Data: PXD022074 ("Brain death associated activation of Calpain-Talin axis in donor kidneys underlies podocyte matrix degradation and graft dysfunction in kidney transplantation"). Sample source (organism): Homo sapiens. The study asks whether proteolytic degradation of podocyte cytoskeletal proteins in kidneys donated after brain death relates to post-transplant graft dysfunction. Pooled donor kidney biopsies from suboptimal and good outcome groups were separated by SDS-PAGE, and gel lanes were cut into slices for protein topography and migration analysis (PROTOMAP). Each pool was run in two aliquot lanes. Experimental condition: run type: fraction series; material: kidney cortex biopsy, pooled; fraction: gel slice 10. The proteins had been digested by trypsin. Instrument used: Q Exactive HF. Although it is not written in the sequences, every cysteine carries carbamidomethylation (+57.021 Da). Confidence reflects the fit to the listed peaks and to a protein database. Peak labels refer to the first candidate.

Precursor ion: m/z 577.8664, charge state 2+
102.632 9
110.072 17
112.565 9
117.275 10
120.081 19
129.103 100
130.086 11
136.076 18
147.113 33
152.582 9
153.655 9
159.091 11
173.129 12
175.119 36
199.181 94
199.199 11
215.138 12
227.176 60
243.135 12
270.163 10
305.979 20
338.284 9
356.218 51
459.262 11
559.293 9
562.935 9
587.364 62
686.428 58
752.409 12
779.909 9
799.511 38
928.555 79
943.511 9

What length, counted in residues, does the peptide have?
The peptide has 10 residues.

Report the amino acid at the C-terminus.
Lysine (K)

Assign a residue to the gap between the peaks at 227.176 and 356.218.
Subtraction gives 129.042, which matches the residue mass of glutamate (E) (129.043).

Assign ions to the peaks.
y1-18 = 129.103; y1-17 = 130.086; y1 = 147.113; a2 = 199.181; internal-LE-28 = 215.138; b2 = 227.176; internal-LE = 243.135; b3 = 356.218; y5 = 587.364; y6 = 686.428; y7 = 799.511; y8 = 928.555

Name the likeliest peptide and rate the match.
1. ILEIVGNIRK, 99%